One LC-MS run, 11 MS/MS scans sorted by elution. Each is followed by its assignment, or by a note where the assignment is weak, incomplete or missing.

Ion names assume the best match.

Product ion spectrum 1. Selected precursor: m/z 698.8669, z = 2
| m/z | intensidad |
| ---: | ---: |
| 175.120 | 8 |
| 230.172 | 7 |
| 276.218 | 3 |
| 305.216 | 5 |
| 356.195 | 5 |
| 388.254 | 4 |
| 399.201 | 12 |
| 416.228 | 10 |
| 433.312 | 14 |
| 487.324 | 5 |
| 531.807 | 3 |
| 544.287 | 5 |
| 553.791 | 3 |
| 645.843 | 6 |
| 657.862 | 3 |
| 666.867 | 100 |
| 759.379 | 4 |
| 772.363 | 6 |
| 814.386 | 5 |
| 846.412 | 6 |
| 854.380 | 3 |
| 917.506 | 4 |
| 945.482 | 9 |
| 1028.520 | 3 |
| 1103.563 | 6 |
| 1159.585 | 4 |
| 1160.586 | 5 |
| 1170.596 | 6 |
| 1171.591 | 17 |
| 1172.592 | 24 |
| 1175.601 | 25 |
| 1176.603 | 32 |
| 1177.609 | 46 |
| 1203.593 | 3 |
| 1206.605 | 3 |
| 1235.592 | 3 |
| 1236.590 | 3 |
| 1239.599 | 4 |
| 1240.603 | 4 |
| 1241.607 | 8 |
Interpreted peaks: y1 (175.120), y4 (416.228), y5 (544.287), y7 (759.379), y8 (846.412), y9 (945.482), y4-NH3 (399.201), b2-CH4SO (487.324), b6-CH4SO (917.506), precursor-CH4SO++ (666.867), cleaved tag (305.216)
Suggested sequence: [TMTpro]-M[Oxidation]VSQSQPGSR (confidence 90%)
Modifications: a TMTpro tag on the N-terminus and oxidation on M1 | Molecular formula: C50[13C]7H98N16[15N]2O20S | Monoisotopic mass: 1395.7101 Da | Mass error: +6.5 ppm | Intensity explained: 39% | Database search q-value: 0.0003 | Precursor neutral mass: 1395.719 Da

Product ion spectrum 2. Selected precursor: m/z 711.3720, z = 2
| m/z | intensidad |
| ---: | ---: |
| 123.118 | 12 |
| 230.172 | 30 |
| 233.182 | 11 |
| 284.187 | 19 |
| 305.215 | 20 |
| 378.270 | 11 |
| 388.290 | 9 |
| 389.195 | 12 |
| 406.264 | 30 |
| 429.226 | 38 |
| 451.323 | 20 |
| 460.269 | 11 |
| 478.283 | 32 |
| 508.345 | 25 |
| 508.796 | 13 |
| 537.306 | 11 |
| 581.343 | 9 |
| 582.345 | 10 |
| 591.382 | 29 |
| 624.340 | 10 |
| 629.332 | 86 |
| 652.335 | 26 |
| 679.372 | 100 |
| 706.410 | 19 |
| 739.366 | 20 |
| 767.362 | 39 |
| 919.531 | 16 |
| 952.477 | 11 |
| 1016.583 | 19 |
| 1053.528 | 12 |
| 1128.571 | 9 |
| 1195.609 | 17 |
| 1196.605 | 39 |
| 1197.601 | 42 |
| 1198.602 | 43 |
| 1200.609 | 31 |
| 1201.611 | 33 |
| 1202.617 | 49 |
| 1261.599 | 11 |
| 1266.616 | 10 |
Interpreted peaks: y1 (451.323), y2 (508.345), b1 (406.264), b2 (537.306), b3 (652.335), b4 (767.362), y3-CH4SO (591.382), y4-CH4SO (706.410), y6-CH4SO (952.477), a1 (378.270), a3 (624.340), a4 (739.366), precursor-CH4SO++ (679.372), cleaved tag (305.215)
Suggested sequence: [TMTpro]-TMDDM[Oxidation]GK[TMTpro] (confidence 99%)
Modifications: a TMTpro tag on the N-terminus, oxidation on M5 and a TMTpro tag on K7 | Molecular formula: C46[13C]14H102N10[15N]4O20S2 | Monoisotopic mass: 1420.7187 Da | Mass error: +7.5 ppm | Intensity explained: 37% | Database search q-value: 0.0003 | Precursor neutral mass: 1420.729 Da

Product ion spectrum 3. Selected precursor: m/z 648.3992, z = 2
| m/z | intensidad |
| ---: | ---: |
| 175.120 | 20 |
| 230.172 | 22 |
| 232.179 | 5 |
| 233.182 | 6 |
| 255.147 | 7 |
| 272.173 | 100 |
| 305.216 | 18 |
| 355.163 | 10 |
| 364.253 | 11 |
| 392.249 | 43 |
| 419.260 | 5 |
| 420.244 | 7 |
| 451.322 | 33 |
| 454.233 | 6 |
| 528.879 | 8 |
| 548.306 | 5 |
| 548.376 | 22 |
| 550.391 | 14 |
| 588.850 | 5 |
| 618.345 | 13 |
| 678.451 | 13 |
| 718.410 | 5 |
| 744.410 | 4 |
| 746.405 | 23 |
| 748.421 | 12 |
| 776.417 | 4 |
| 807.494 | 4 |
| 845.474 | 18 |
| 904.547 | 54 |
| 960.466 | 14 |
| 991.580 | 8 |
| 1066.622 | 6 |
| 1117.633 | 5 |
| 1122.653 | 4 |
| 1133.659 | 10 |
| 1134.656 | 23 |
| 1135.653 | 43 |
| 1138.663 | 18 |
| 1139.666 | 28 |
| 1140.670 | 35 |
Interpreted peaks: y1 (451.322), y2 (548.376), y5 (807.494), y6 (904.547), b1 (392.249), b5 (748.421), b6 (845.474), a1 (364.253), int PTASP (454.233), cleaved tag (305.216)
Suggested sequence: [TMTpro]-SPTASPK[TMTpro] (confidence 80%); else none of these (confidence 20%)
Precursor neutral mass: 1294.784 Da

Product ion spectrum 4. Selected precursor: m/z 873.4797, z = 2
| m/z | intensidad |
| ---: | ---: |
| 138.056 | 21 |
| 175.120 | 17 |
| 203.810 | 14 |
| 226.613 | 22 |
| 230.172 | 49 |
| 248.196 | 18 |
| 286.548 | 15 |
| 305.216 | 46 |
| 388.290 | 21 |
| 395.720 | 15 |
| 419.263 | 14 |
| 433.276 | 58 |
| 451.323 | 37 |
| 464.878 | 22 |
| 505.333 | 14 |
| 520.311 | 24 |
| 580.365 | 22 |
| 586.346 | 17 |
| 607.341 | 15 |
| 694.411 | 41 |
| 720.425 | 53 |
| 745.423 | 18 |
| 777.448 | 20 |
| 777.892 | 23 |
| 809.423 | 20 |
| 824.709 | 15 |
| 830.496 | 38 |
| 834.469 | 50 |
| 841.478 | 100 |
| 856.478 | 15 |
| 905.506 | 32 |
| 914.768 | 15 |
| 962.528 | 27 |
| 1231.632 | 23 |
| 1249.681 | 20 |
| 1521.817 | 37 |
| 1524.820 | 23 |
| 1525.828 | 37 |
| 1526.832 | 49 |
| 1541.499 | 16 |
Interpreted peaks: y1 (451.323), y2 (580.365), y3 (694.411), b1 (433.276), b2 (520.311), b3 (607.341), b4 (720.425), b5 (834.469), b6 (905.506), y4-CH4SO (777.448), y6-CH4SO (962.528), y9-CH4SO (1249.681), b9-CH4SO (1231.632), precursor-CH4SO++ (841.478), cleaved tag (305.216)
Suggested sequence: [TMTpro]-QSSINAM[Oxidation]NEK[TMTpro] (confidence 99%)
Modifications: a TMTpro tag on the N-terminus, oxidation on M7 and a TMTpro tag on K10 | Molecular formula: C60[13C]14H126N16[15N]4O25S | Monoisotopic mass: 1744.9275 Da | Mass error: +9.9 ppm | Intensity explained: 50% | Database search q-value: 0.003 | Precursor neutral mass: 1744.945 Da

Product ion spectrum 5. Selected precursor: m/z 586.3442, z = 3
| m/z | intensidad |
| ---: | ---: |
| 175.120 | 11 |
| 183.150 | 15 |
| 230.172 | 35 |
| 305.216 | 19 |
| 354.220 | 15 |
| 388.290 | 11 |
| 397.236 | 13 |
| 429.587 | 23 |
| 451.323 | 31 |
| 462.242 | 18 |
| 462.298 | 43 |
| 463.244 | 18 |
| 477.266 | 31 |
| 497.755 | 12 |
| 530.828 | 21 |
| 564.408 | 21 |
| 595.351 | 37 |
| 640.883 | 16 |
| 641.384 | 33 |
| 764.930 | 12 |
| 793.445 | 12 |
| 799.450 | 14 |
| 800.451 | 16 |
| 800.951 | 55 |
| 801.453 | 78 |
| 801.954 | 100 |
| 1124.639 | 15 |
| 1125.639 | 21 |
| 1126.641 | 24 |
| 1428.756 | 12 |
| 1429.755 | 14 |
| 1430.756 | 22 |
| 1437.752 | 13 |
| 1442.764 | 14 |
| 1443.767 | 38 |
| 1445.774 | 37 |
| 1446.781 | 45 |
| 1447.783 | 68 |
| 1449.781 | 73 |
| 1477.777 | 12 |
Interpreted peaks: y1 (451.323), y2 (564.408), y9++ (640.883), b2 (477.266), cleaved tag (305.216)
Suggested sequence: [TMTpro]-GDSGTRDTVLK[TMTpro] (confidence 90%)
Modifications: a TMTpro tag on the N-terminus and a TMTpro tag on K11 | Molecular formula: C62[13C]14H131N17[15N]4O25 | Monoisotopic mass: 1755.9976 Da | Mass error: +7.5 ppm | Intensity explained: 11% | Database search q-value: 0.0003 | Precursor neutral mass: 1756.011 Da

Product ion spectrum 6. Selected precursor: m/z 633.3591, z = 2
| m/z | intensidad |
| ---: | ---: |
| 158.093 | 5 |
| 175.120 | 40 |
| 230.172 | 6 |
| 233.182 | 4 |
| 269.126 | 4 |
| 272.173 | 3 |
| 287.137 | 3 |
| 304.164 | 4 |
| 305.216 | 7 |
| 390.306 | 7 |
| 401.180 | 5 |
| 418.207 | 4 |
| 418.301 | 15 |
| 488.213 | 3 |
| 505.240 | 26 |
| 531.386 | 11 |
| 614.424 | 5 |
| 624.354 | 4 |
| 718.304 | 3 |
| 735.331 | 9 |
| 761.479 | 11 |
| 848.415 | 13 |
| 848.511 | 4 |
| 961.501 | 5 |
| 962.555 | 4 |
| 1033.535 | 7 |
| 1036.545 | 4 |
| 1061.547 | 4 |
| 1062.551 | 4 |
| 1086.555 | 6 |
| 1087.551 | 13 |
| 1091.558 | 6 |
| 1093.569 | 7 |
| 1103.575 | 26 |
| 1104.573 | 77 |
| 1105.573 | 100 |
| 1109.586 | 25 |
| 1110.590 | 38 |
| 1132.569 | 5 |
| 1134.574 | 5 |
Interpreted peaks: y1 (175.120), y2 (304.164), y3 (418.207), y4 (505.240), y6 (735.331), y7 (848.415), b1 (418.301), b2 (531.386), b4 (761.479), b5 (848.511), b6 (962.555), y1-NH3 (158.093), y2-NH3 (287.137), y3-NH3 (401.180), y4-NH3 (488.213), y6-NH3 (718.304), b3-H2O (614.424), a1 (390.306), precursor-H2O++ (624.354), cleaved tag (305.216)
Suggested sequence: [TMTpro]-LLTESNER (confidence 75%); else [TMTpro]-ILTESNER (confidence 20%)
The I/L forms fit the peaks equally well.
Precursor neutral mass: 1264.704 Da

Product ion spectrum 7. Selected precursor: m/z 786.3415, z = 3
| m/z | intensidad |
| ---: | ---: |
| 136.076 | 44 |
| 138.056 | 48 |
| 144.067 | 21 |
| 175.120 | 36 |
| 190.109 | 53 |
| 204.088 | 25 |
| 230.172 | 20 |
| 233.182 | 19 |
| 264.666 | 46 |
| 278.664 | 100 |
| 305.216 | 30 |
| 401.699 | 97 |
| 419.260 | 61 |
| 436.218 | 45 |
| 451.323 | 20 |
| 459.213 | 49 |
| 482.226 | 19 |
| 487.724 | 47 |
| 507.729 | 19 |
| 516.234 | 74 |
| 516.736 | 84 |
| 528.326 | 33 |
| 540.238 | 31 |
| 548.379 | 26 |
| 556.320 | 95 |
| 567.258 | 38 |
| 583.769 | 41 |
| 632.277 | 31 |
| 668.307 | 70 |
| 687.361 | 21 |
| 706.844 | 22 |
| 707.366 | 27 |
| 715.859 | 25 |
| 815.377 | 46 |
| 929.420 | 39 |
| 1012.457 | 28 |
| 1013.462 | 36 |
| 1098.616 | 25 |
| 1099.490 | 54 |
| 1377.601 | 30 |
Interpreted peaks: y1 (175.120), y4 (436.218), y5 (567.258), y6 (668.307), y7 (815.377), y8 (929.420), b2 (419.260), b3 (556.320), b3++ (278.664), b4 (687.361), b5++ (401.699), b6++ (459.213), b7++ (487.724), b8++ (516.234), y9-CH4SO (1012.457), y10-CH4SO (1099.490), b10-H2O++ (632.277), a3 (528.326), immonium Y (136.076), cleaved tag (305.216), b8++ isotope (516.736)
Suggested sequence: [TMTpro]-GGHMDDGGYSM[Oxidation]NFTMSSSR (confidence 99%)
Modifications: a TMTpro tag on the N-terminus and oxidation on M11 | Molecular formula: C89[13C]7H146N26[15N]2O35S3 | Monoisotopic mass: 2355.9843 Da | Mass error: +7.8 ppm | Intensity explained: 67% | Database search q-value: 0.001 | Precursor neutral mass: 2356.003 Da

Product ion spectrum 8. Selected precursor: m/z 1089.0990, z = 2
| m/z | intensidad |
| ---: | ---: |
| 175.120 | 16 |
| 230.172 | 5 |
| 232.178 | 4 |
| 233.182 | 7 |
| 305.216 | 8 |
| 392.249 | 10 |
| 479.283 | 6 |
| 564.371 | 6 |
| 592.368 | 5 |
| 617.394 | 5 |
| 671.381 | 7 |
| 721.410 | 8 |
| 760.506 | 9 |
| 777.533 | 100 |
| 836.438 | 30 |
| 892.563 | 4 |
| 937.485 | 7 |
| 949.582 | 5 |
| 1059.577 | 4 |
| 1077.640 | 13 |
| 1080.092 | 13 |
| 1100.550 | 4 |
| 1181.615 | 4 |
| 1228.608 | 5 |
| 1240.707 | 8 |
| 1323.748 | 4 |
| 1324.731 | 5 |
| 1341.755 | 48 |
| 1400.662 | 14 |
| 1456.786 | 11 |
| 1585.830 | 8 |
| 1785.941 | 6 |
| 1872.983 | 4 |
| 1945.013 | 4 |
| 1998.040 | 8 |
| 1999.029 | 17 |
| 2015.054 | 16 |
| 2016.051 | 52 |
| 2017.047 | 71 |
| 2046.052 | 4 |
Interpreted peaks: y1 (175.120), y4 (777.533), y5 (892.563), y6 (949.582), y8 (1077.640), y9 (1240.707), y10 (1341.755), y10++ (671.381), y11 (1456.786), y12 (1585.830), y14 (1785.941), b1 (392.249), b2 (479.283), b3 (592.368), b4 (721.410), b5 (836.438), b6 (937.485), b7 (1100.550), b9 (1228.608), b11 (1400.662), y4-NH3 (760.506), y10-H2O (1323.748), y10-NH3 (1324.731), a3 (564.371), precursor-H2O++ (1080.092), cleaved tag (305.216)
Suggested sequence: [TMTpro]-SSLEDTYGAGDGLK[TMTpro]R (confidence 99%)
Modifications: a TMTpro tag on the N-terminus and a TMTpro tag on K14 | Molecular formula: C81[13C]14H155N21[15N]4O32 | Monoisotopic mass: 2176.1621 Da | Mass error: +9.8 ppm | Intensity explained: 64% | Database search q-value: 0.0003 | Precursor neutral mass: 2176.183 Da

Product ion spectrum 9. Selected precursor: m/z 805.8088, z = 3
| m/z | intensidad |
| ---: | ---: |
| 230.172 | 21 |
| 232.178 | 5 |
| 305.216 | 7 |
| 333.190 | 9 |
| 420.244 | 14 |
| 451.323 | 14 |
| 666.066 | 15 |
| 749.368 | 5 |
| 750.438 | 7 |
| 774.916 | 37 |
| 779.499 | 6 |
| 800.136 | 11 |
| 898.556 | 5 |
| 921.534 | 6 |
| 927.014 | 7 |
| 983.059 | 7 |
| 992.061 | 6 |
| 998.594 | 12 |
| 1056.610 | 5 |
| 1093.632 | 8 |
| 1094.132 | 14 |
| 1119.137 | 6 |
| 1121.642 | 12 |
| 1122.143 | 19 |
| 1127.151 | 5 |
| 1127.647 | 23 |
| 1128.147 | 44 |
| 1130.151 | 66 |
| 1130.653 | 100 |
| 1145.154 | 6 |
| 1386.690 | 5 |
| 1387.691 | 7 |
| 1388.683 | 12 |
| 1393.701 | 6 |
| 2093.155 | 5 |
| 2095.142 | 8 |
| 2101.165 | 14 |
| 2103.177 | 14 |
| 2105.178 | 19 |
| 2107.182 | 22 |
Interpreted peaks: y1 (451.323), y4 (779.499), y10++ (898.556), y12++ (998.594), y12+++ (666.066), b1 (420.244), b4 (749.368), b12++ (983.059), precursor-NH3+++ (800.136), cleaved tag (305.216)
Suggested sequence: [TMTpro]-DAEEAK[TMTpro]RVESQLK[TMTpro] (confidence 90%)
Modifications: a TMTpro tag on the N-terminus, a TMTpro tag on K6 and a TMTpro tag on K13 | Molecular formula: C86[13C]21H182N22[15N]6O33 | Monoisotopic mass: 2414.3951 Da | Mass error: +3.9 ppm | Intensity explained: 16% | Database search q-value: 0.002 | Precursor neutral mass: 2414.405 Da

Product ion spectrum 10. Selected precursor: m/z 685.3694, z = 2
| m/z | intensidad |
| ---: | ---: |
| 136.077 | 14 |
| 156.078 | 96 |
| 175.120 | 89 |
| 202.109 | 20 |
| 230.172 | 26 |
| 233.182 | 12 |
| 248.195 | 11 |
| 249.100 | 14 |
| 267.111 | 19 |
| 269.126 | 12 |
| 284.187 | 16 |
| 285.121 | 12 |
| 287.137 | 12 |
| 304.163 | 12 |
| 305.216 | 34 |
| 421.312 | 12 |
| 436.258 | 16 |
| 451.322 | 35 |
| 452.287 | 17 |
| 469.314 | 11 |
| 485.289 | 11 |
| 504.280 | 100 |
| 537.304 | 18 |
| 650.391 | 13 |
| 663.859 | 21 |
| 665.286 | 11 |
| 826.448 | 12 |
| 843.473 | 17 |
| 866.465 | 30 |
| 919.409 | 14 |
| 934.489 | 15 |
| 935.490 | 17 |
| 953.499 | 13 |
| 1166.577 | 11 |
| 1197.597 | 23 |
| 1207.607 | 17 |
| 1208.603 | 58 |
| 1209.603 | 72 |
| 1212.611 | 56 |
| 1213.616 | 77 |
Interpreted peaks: y1 (175.120), y2 (304.163), y4 (504.280), y8 (934.489), b1 (436.258), b2 (537.304), b3 (650.391), b5 (866.465), b6 (953.499), y2-NH3 (287.137), b6-H2O (935.490), cleaved tag (305.216)
Suggested sequence: [TMTpro]-MTLTDSIER (confidence 90%)
Modifications: a TMTpro tag on the N-terminus | Molecular formula: C51[13C]7H101N13[15N]2O20S | Monoisotopic mass: 1368.7244 Da | Mass error: -0.1 ppm | Intensity explained: 34% | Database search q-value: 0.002 | Precursor neutral mass: 1368.724 Da

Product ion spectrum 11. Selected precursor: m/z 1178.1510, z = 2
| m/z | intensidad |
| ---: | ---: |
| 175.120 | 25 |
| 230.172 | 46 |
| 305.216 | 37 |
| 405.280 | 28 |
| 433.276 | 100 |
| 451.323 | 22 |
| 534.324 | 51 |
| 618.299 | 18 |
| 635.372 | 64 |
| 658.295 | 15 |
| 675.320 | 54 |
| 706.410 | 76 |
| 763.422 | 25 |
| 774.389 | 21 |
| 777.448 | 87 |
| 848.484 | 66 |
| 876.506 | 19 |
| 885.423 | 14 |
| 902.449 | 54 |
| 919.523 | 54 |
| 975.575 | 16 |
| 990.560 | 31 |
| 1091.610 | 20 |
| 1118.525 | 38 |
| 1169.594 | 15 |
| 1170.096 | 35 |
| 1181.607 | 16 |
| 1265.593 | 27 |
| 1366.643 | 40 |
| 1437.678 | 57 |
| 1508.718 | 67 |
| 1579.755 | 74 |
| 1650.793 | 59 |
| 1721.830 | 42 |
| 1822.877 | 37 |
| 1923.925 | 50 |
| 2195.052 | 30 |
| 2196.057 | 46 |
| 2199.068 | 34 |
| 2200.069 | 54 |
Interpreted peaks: y1 (451.323), b4 (763.422), b5 (876.506), b6 (975.575), cleaved tag (305.216)
Suggested sequence: [TMTpro]-LSEEIVVTPNQDSGMK[TMTpro] (confidence 90%)
Modifications: a TMTpro tag on the N-terminus and a TMTpro tag on K16 | Molecular formula: C89[13C]14H173N21[15N]4O34S | Monoisotopic mass: 2354.2649 Da | Mass error: +9.6 ppm | Intensity explained: 7% | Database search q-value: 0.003 | Precursor neutral mass: 2354.287 Da
Probably mixed in: [TMTpro]-QTTAAAAATFSEQVGGGSGGAGR/2 at m/z 1178.60, with y1 (175.120), b2 (534.324), y8 (618.299), b3 (635.372), y9 (675.320), b4 (706.410), y10 (774.389), b5 (777.448), b6 (848.484), y11 (902.449), b7 (919.523), b8 (990.560), y13 (1118.525), y14 (1265.593), y15 (1366.643), y16 (1437.678), y17 (1508.718), y18 (1579.755), y19 (1650.793), y20 (1721.830), y21 (1822.877), y22 (1923.925)

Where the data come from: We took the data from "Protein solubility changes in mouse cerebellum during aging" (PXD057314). Organism(s): Mus musculus. The sample: run type: fraction series; material: cerebellum; fraction: 64. Digestion was done with trypsin. The peptide ions were fragmented by HCD; the mass spectrometer was Orbitrap Exploris 480.